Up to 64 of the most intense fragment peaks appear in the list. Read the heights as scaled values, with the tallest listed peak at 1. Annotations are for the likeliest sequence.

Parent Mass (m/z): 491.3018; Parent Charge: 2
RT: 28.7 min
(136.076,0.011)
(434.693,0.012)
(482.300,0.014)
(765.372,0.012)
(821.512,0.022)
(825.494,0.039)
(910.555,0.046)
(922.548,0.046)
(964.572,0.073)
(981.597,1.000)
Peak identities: y(8)+ 825.494, b(7)+ 821.512, parent-H2O++ 482.300, parent+ 981.597
Assignment: RLPNALRAA
Probability: 0.90
PTMs: none
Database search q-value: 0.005
From protein: Dynein axonemal heavy chain 6 (DNAH6, Q9C0G6)
Location: 1147-1155

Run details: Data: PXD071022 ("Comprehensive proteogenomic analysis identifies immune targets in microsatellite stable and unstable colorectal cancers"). The biological material was derived from Homo sapiens. Sample details: material: primary tumor tissue (colon); clinical group: colorectal adenocarcinoma; extract: HLA class I peptides (W6/32 immunoprecipitation). There was no protease digestion in this experiment. Mass spectrometer: Orbitrap Ascend.